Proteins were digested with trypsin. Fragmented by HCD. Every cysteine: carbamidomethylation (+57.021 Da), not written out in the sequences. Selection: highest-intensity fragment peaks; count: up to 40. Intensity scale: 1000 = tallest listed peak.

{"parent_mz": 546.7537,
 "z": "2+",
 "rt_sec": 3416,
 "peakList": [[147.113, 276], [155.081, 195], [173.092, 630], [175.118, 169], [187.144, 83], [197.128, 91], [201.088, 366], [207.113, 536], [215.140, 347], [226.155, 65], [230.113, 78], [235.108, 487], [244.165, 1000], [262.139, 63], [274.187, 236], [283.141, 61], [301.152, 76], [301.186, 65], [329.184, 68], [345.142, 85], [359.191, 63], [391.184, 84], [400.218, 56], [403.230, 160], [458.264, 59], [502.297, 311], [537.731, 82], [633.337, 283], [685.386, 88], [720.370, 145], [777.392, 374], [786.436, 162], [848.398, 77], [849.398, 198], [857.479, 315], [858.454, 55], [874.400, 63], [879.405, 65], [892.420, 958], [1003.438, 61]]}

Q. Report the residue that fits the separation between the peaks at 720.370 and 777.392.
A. The spacing of 57.022 matches glycine (G), whose residue mass is 57.021.

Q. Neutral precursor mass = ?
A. Result 1091.493 Da; calc: (m/z − 1.00728) × 2.

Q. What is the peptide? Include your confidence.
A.
- AEDGSMVEVR, 99%

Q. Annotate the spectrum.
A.
175.118 → y1+
274.187 → y2+
403.230 → y3+
502.297 → y4+
633.337 → y5+
720.370 → y6+
777.392 → y7+
892.420 → y8+
201.088 → b2+
874.400 → y8-H2O+
173.092 → a2+
Likely also present: YAATQVVDPK/2 at m/z 546.29, with y1+ 147.113, b2+ 235.108, y2+ 244.165, y3+ 359.191, y4+ 458.264, y6+ 685.386, y7+ 786.436